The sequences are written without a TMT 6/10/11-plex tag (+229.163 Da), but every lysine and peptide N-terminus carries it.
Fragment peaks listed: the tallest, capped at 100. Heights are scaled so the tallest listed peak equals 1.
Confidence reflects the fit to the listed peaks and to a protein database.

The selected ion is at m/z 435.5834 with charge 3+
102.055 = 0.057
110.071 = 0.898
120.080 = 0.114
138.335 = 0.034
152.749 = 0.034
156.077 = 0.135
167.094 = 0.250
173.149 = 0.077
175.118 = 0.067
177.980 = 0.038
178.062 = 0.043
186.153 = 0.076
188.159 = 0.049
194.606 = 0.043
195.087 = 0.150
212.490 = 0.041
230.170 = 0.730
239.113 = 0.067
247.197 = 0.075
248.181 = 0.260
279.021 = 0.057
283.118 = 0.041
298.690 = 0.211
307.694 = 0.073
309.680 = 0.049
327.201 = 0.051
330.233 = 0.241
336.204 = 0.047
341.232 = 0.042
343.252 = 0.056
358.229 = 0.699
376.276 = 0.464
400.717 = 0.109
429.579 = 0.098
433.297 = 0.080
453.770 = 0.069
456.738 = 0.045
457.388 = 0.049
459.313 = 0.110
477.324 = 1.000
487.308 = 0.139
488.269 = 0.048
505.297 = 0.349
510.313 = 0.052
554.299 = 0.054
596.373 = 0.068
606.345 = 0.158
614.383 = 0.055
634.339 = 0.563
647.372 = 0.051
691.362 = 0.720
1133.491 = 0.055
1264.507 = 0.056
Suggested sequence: QFEGHTK
P(correct): 0.99
Other candidates: nothing close
Chemical formula: C53[13C]8H95N13[15N]2O16 | Theoretical neutral mass: 1303.7290 Da | Matched intensity: 79%
Identified fragments:
376.28,y1
477.32,y2
614.38,y3
307.69,y3++
336.20,y4++
358.23,b1
505.30,b2
634.34,b3
691.36,b4
459.31,y2-H2O
596.37,y3-H2O
298.69,y3-H2O++
327.20,y4-H2O++
488.27,b2-NH3
330.23,a1
606.35,a3
429.58,p-H2O+++
167.09,internal GH-CO
195.09,internal GH
239.11,internal HT
102.06,imm E
110.07,imm H
120.08,imm F
230.17,intact tag

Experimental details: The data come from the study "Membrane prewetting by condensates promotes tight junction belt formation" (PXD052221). The analysed material came from Canis lupus familiaris. APEX2 biotin-phenol labelling, SP3 digestion with trypsin, TMT10plex labelling, high-pH fractionation into 6 fractions, nanoLC on Orbitrap Fusion Lumos, data-dependent acquisition. Recorded for this sample: strain: MDCK-II. Proteins were proteolysed with trypsin. MS instrument: Orbitrap Fusion Lumos.